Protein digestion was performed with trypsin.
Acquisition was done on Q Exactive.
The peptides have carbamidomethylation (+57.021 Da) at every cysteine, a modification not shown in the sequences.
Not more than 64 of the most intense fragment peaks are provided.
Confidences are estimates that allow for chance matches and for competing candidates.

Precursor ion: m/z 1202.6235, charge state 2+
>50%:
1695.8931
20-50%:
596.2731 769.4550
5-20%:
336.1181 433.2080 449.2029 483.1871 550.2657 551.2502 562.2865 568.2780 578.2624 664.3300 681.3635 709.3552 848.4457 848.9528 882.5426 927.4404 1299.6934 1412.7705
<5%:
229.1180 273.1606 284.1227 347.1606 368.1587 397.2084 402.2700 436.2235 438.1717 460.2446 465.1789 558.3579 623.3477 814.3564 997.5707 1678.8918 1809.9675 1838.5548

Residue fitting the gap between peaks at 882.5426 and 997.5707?
The peaks are 115.0281 apart, matching aspartate (D) with residue mass 115.0269.

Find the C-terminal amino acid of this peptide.
Lysine, K.

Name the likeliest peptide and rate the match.
FGYDLIPGELSTNDIPNGVAAIK (prob. 99%)

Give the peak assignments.
402.2700 is y(4), 558.3579 is y(6), 769.4550 is y(8), 882.5426 is y(9), 997.5707 is y(10), 1299.6934 is y(13), 1412.7705 is y(14), 1695.8931 is y(17), 848.4457 is y(17)^2+, 368.1587 is b(3), 483.1871 is b(4), 596.2731 is b(5), 709.3552 is b(6), 1678.8918 is y(17)-NH3, 465.1789 is b(4)-H2O, 578.2624 is b(5)-H2O, 568.2780 is a(5), 681.3635 is a(6), 229.1180 is int DL, 284.1227 is int PGE, 336.1181 is int GYD, 397.2084 is int IPGE, 449.2029 is int GYDL, 848.9528 is y(17)^2+ M+1

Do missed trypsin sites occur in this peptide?
Count: 0.

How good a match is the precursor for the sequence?
A theoretical m/z of 1202.6234 puts the error at +0.1 ppm.

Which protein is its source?
Fucoxanthin-chlorophyll a-c binding protein, plastid (Lhcf11, B8BVI1, Thalassiosira pseudonana), residues 88 to 110.

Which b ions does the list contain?
b3, b4, b5 and b6.